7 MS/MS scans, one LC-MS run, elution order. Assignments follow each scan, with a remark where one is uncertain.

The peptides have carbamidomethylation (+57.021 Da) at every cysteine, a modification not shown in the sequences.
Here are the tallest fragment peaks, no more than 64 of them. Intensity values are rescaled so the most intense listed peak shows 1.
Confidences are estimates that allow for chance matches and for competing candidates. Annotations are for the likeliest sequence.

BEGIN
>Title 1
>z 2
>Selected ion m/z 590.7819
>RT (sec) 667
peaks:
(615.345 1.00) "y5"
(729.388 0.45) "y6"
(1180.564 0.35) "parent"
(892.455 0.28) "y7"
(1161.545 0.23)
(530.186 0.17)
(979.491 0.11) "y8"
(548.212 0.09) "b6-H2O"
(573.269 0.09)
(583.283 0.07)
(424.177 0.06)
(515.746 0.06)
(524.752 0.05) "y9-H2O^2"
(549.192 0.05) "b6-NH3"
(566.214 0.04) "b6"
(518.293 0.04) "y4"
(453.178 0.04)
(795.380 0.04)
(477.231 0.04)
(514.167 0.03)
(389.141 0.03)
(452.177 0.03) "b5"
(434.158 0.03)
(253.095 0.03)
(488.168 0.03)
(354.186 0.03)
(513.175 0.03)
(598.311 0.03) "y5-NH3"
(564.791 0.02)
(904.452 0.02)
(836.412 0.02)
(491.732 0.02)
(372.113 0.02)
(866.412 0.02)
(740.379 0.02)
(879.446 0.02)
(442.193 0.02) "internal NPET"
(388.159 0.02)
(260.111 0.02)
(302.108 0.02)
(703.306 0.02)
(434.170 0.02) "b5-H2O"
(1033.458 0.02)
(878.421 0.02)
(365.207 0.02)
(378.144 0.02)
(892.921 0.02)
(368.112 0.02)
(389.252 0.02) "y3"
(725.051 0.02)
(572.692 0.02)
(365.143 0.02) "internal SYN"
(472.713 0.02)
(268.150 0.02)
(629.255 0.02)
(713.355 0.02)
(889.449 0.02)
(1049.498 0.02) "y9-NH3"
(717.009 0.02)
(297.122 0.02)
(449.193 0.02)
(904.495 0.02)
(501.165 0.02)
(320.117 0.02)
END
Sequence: GGSSYNPETIR - confident
Precursor mass error: -2.3 ppm | Share of listed intensity explained: 62% | From protein: DNA-directed RNA polymerase subunit beta (rpoB, Q3C1G7) | Order not shown by the fragments: G1-S3, T9-R11

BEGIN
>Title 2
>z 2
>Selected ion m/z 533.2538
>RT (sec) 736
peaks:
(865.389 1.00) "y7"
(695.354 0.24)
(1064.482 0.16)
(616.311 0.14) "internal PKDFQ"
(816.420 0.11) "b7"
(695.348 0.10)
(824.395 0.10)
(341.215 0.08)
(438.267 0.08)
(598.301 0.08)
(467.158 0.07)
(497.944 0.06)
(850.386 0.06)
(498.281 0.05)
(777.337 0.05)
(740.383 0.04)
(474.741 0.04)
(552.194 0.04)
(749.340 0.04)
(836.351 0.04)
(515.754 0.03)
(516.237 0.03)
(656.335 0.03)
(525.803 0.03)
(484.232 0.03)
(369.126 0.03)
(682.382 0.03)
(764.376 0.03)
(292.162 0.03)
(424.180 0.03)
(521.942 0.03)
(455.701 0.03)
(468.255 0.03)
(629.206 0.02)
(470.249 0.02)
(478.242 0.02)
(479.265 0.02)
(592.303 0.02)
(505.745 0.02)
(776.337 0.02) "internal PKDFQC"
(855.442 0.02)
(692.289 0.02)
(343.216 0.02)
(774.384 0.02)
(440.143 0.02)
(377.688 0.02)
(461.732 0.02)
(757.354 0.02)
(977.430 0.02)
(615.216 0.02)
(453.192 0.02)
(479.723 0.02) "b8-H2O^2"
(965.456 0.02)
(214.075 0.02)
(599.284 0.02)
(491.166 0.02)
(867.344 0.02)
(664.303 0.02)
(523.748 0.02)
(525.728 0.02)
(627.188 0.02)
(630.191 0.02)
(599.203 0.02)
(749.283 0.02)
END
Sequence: TVPKDFQCA - likely

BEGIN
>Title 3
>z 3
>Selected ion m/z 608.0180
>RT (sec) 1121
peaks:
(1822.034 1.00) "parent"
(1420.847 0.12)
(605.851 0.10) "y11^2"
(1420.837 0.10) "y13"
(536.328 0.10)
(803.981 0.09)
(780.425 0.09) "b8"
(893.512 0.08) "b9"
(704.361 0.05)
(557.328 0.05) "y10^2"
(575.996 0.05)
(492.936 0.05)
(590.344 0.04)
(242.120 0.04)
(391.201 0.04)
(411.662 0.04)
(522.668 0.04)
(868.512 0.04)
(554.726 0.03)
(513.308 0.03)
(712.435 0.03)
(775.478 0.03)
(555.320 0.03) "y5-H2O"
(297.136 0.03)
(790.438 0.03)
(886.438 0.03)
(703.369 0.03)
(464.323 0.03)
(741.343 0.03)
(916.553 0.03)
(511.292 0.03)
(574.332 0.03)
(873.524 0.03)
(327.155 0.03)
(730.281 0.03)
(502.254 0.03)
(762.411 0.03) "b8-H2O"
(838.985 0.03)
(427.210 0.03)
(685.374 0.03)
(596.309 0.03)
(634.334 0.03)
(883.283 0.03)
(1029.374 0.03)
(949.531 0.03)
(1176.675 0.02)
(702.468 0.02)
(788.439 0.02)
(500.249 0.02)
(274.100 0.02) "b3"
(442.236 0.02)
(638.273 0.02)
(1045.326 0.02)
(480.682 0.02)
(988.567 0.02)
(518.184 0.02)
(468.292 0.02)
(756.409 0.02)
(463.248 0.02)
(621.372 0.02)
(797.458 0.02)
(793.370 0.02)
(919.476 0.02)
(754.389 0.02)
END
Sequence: SEGKPLPAIKVEEPTVK - probable
Precursor mass error: +4.1 ppm | Share of listed intensity explained: 45% | Order not shown by the fragments: S1-G3, P5-L6, K10-K17

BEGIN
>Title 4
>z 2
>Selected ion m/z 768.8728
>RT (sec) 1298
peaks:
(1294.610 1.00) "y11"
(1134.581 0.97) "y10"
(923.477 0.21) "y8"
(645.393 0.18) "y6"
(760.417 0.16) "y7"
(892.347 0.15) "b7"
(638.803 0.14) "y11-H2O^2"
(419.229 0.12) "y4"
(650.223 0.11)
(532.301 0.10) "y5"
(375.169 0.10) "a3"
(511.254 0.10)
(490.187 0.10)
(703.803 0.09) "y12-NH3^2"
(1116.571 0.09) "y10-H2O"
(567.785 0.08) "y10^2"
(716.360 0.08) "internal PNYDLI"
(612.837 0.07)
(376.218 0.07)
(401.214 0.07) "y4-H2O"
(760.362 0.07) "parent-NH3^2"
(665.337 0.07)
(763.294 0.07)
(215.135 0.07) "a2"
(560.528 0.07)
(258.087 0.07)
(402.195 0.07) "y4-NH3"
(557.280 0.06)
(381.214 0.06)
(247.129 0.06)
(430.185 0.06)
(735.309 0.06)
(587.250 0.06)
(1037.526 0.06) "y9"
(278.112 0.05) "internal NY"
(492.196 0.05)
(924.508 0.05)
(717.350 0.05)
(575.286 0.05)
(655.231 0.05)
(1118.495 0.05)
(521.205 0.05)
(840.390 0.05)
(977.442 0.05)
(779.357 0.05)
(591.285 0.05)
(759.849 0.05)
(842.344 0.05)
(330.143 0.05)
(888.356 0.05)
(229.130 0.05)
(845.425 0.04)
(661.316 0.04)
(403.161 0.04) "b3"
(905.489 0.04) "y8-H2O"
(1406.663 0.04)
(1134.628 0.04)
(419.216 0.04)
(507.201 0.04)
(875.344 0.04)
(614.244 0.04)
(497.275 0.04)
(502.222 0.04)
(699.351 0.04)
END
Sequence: IECPNYDLIQSGK - confident
Precursor mass error: +1.3 ppm | Share of listed intensity explained: 63% | Order not shown by the fragments: I1-E2, Q10-K13

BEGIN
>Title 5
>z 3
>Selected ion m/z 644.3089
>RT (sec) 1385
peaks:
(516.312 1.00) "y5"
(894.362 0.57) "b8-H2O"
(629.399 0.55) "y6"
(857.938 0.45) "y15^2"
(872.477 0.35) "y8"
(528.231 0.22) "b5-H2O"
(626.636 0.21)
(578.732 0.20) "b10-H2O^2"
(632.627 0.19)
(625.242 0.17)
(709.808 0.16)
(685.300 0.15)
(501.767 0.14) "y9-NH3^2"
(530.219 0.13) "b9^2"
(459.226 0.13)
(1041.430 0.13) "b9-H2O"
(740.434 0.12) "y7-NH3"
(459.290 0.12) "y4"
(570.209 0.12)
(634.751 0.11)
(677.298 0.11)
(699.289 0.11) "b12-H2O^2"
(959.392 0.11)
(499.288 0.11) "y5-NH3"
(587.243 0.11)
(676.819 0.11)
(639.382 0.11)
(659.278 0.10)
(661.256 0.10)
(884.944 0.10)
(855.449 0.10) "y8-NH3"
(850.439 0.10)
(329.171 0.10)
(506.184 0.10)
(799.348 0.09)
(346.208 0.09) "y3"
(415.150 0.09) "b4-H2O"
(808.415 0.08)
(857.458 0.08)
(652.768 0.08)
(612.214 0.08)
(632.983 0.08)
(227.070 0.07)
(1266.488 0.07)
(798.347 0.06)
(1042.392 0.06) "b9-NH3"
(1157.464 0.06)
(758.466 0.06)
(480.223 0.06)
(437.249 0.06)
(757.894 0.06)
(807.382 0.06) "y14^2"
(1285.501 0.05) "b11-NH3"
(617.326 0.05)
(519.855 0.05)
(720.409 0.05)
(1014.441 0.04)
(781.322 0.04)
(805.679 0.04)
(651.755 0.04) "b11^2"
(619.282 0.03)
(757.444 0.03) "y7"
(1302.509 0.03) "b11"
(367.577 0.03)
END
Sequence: ESTDLHDNFDQIGLAQK - probable
Precursor mass error: -1.0 ppm | Share of listed intensity explained: 56% | Order not shown by the fragments: E1-S2, D4-F9, A15-K17

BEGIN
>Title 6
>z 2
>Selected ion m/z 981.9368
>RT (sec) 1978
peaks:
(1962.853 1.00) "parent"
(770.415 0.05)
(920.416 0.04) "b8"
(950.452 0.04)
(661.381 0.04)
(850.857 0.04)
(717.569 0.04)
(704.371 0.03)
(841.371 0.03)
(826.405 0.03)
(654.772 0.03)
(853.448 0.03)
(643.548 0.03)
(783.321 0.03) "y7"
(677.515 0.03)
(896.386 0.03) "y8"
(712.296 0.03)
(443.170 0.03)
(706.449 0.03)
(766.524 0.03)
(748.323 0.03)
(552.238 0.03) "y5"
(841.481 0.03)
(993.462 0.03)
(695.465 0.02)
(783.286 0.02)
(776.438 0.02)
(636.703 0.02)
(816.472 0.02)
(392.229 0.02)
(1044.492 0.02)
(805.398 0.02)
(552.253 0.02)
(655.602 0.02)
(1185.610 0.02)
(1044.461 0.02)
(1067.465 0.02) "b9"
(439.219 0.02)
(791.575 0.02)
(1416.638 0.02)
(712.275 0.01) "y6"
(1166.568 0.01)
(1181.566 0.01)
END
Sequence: [+42.0106]-GSVFDEKDFLACCGSTK - likely; GSVFDEK[+42.0106]DFLACCGSTK - unlikely

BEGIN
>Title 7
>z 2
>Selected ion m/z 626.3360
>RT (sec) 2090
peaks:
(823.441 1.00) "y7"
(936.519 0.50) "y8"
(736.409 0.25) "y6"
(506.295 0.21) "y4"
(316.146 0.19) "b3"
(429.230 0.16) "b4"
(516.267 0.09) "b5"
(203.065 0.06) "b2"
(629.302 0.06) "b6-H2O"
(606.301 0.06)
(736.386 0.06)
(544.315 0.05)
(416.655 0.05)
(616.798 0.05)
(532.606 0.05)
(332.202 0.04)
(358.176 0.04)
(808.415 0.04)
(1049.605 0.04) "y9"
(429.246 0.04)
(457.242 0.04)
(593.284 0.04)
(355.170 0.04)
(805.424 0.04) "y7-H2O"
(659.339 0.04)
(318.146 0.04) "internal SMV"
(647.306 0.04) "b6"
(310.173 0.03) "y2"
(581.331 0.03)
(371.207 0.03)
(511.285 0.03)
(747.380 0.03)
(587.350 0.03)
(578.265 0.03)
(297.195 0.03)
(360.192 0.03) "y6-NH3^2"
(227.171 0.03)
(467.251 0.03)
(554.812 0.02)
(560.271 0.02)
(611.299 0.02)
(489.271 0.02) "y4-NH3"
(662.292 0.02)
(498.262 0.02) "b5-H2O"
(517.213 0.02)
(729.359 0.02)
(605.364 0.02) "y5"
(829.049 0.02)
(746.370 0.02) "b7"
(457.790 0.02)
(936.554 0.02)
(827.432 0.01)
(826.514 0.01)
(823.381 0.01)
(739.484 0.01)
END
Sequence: SDIISMVPVYK - confident
Precursor mass error: -0.5 ppm | Share of listed intensity explained: 71% | Order not shown by the fragments: S1-D2, P8-V9, Y10-K11

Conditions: The sample material stems from Nicotiana benthamiana. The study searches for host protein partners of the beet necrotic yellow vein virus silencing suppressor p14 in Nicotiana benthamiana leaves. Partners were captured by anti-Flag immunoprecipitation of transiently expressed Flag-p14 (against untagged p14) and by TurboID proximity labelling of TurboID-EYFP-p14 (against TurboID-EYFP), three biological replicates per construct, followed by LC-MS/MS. Experimental condition: material: leaf; treatment: TurboID-EYFP-p14 (bait); extract: streptavidin enrichment of biotinylated proteins; dose: 200 µM biotin; time: 40 h post-infiltration plus 6 h biotin; method: timsTOF Pro 2, DDA. Protein digestion was performed with trypsin.